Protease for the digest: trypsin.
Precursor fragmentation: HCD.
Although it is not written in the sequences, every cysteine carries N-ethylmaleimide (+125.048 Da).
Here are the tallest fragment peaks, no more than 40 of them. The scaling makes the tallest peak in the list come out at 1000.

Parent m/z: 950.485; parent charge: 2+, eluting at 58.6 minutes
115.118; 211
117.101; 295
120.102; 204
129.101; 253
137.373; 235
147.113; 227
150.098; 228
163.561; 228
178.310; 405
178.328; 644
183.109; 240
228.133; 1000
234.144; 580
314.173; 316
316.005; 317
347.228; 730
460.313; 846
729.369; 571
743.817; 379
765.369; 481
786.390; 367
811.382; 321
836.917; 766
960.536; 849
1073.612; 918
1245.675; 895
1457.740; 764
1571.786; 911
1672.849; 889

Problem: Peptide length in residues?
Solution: Residues: 19.

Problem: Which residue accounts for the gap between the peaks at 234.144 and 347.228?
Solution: The spacing of 113.084 matches leucine or isoleucine (L/I), whose residue mass is 113.084.

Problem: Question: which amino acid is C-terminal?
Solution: The residue is lysine (K).

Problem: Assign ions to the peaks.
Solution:
147.113,y1 +K
234.144,y2 +S
347.228,y3 +L
460.313,y4 +L
960.536,y9
1073.612,y10 +L
1245.675,y12 +GD
1457.740,y14 +PD
729.369,y14++
1571.786,y16 +GG
786.390,y16++
1672.849,y17 +T
836.917,y17++
228.133,b2 +VQ
129.101,y1-H2O

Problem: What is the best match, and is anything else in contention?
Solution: VQTGGPDGDLGSNEILLSK
Confidence: 0.99
Close rivals: -